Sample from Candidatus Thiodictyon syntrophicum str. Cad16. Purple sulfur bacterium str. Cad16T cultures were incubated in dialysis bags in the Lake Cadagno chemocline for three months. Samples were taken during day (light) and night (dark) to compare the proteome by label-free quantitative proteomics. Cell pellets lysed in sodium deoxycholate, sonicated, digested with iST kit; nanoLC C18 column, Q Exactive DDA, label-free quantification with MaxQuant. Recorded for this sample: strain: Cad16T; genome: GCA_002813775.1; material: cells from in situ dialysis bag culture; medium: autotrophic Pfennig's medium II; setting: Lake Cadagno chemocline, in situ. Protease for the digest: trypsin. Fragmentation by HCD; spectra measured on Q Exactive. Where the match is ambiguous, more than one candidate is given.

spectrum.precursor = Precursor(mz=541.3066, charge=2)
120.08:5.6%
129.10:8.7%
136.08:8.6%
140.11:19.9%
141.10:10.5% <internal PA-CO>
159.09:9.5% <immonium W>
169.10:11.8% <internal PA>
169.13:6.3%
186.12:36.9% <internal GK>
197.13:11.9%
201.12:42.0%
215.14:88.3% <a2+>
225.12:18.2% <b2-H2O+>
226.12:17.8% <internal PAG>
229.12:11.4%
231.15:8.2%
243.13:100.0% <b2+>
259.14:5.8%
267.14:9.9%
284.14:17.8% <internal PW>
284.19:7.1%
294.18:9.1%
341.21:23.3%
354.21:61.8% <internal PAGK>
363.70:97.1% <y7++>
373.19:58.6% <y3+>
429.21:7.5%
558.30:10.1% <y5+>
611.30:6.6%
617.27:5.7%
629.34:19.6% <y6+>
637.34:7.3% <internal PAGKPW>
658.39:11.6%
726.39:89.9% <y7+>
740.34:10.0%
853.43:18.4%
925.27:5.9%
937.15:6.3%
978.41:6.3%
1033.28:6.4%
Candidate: ELLPAGKPWA (0.99)
PTMs: none
Calculated mass: 1080.5968 Da
Precursor mass error: +1.7 ppm
Explained intensity: 71%
Source protein: Uncharacterized protein (THSYN_06800, A0A2K8U5L5)
Neutral mass: 1080.599 Da
Residues whose order the peaks leave open: E1-L2, G6-K7, P8-A10